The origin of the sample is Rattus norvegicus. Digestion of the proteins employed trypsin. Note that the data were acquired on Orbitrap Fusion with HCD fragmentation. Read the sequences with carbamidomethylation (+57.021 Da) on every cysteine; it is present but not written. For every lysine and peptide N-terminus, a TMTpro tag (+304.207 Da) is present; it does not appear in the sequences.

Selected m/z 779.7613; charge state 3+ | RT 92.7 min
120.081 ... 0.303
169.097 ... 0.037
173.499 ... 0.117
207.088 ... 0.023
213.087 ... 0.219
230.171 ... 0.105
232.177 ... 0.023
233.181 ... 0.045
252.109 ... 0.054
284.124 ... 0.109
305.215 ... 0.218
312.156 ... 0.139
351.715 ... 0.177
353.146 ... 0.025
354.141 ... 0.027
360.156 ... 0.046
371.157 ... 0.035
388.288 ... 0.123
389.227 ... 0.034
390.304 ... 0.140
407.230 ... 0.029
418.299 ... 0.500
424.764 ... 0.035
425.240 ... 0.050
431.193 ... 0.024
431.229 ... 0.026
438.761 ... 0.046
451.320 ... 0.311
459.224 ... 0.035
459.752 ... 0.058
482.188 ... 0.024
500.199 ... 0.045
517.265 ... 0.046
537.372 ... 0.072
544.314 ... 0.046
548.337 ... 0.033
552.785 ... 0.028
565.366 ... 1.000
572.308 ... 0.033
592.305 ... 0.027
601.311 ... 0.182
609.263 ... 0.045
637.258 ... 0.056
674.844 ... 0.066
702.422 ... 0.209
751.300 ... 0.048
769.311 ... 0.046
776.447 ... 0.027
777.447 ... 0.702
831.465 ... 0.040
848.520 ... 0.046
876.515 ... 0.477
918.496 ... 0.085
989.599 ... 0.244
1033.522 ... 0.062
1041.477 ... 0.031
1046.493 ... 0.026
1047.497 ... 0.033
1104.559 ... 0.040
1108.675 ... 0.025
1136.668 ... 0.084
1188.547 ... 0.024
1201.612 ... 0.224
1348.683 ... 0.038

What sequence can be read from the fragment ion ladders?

The precursor at m/z 779.7613, charge 3+, has a neutral mass of 2336.262 Da.

For the y series, read from the C-terminus and start from water plus a proton (19.018):
y1 451.320: +432.302 = K(+304.21)
y3 702.422: +251.102 = a gap that could be H + N
y4 831.465: +129.043 = E
y5 918.496: +87.031 = S
y6 1033.522: +115.026 = D
y7 1104.559: +71.037 = A
y8 1201.612: +97.053 = P
y9 1348.683: +147.071 = F
End of the y ladder to MH+: 988.59 = a stretch of undetermined residues

b series (read from the N-terminus; start 1.007, a proton):
b1 418.299: +417.292 = L/I with the terminal +304.21
b2 565.366: +147.067 = F
b4 777.447: +212.081 = a gap that could be D + P
b5 876.515: +99.068 = V
b6 989.599: +113.084 = L/I
b7 1136.668: +147.069 = F

Partial sequence: LF[gap 212.081]VLFPADSE[gap 251.102]K. Leu and Ile weigh the same, so both are written L.

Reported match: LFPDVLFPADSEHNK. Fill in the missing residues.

Gap 212.081 -> PD (212.080)
Gap 251.102 -> HN (251.102)
Peptide mass: 2336.266 Da (calculated).

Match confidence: secure, 99%
Annotation:
  120.081 imm F
  169.097 internal-PA
  213.087 internal-PD
  252.109 internal-HN
  284.124 internal-PAD
  305.215 intact tag
  312.156 internal-PDV
  351.715 y3(2+)
  354.141 internal-SEH
  360.156 internal-FPD
  371.157 internal-PADS
  390.304 a1
  407.230 y4-H2O(2+)
  418.299 b1
  425.240 internal-PDVL
  431.193 internal-FPAD
  451.320 y1
  459.224 internal-FPDV
  459.752 y5(2+)
  500.199 internal-PADSE
  517.265 y6(2+)
  537.372 a2
  548.337 y2-NH3
  552.785 y7(2+)
  565.366 b2
  572.308 internal-PDVLF
  592.305 y8-H2O(2+)
  601.311 y8(2+)
  637.258 internal-PADSEH
  674.844 y9(2+)
  702.422 y3
  777.447 b4
  831.465 y4
  848.520 a5
  876.515 b5
  918.496 y5
  989.599 b6
  1033.522 y6
  1104.559 y7
  1108.675 a7
  1136.668 b7
  1201.612 y8
  1348.683 y9